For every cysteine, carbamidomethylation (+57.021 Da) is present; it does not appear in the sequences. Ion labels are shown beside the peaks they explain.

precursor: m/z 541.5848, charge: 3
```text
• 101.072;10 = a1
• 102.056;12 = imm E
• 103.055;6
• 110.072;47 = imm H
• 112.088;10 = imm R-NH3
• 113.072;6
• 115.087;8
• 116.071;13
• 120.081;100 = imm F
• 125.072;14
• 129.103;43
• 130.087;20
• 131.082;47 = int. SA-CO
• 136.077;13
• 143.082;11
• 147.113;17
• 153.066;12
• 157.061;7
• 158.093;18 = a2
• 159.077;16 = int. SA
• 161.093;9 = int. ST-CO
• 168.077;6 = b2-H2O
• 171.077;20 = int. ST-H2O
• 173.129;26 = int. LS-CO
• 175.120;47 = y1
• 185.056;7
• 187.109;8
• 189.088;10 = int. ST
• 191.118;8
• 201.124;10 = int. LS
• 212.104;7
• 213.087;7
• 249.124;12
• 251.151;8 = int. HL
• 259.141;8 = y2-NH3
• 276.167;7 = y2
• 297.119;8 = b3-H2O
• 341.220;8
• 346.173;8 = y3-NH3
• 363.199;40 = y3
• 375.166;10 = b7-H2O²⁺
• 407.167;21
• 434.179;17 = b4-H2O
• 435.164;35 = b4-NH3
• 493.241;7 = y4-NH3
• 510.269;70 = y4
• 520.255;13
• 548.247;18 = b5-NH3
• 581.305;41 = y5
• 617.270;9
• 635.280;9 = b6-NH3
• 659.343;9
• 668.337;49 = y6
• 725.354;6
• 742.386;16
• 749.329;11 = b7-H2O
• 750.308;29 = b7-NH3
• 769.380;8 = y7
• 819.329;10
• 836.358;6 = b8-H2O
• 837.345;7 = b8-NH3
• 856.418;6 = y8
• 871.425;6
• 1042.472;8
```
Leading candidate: QGEHLSN[+0.9840]STSAFSTR
Assignment confidence: confident, 98%
Alternative assignments: nothing close
Modified residues: deamidation on N7; Formula: C66H103N21O27; Calculated mass: 1621.7332 Da; Species: Homo sapiens

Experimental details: The sample was taken from Homo sapiens. Digestion protease: trypsin. Fragmentation type: HCD.